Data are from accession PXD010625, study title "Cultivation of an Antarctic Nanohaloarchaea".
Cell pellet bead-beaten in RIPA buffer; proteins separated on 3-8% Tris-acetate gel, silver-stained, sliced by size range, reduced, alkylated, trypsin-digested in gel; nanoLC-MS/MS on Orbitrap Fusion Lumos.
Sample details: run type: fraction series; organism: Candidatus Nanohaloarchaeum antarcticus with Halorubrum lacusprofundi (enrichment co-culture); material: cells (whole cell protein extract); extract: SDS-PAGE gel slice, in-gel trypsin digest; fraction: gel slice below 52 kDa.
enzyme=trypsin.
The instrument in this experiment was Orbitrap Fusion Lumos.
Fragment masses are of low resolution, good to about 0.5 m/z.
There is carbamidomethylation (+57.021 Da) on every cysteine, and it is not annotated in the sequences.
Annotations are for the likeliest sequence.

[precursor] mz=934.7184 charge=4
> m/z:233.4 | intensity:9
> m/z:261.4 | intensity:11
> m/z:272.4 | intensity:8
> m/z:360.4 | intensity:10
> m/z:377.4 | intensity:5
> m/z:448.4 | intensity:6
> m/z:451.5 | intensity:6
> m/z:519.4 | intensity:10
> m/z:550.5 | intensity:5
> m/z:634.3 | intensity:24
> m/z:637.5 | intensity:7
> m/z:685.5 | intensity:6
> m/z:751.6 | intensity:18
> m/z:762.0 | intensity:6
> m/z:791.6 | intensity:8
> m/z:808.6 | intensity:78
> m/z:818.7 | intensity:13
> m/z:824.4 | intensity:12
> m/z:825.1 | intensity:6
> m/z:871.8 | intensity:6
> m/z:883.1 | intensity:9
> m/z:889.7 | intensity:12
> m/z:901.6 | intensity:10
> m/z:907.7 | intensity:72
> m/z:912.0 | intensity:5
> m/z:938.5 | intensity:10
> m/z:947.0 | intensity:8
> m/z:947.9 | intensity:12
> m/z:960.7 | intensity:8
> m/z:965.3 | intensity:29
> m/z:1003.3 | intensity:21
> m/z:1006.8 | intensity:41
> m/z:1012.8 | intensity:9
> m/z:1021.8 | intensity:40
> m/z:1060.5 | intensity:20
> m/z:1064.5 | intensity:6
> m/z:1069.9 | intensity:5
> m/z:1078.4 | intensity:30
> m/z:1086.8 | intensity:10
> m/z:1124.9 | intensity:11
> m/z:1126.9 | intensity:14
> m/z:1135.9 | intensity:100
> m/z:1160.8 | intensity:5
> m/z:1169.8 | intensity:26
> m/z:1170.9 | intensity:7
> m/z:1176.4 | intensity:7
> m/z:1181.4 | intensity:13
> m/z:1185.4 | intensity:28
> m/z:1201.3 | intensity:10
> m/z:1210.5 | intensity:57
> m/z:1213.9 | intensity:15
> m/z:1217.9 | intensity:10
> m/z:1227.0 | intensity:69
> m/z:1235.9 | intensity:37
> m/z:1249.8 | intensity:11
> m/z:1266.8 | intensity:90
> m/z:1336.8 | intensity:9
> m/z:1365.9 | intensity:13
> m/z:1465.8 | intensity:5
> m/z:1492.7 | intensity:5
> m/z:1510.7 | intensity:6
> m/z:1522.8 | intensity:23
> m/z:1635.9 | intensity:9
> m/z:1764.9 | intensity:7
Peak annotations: 377.4 -> b3 | 448.4 -> b4 | 451.5 -> y3 | 519.4 -> b5 | 550.5 -> y4 | 634.3 -> y11^2 | 637.5 -> y5 | 751.6 -> y6 | 808.6 -> y7 | 824.4 -> b23^3 | 889.7 -> b8 or y8-H2O | 907.7 -> y8 | 965.3 -> b18^2 | 1006.8 -> y9 | 1012.8 -> b19-H2O^2 | 1021.8 -> b19^2 | 1078.4 -> b20^2 | 1126.9 -> b21-H2O^2 | 1135.9 -> b21^2 | 1160.8 -> b11 | 1169.8 -> y10 | 1170.9 -> y10 isotope | 1176.4 -> b22-H2O^2 | 1185.4 -> b22^2 | 1227.0 -> b23-H2O^2 | 1235.9 -> b23^2 | 1249.8 -> y11-NH3 | 1266.8 -> y11 | 1365.9 -> b25^2
Possible sequences:
#1 DNFAALKEAAEETTNHGELLDVTPYVVGNSVYLR 99%
Modified residues: none | Chemical formula: C165H255N43O56 | Calculated monoisotopic mass: 3734.8428 Da | Intensity explained: 68% | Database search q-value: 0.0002 | Observed mass: 3734.844 Da | Stretches of unproven order: D1-F3, L6-E11, E12-E18, Y32-R34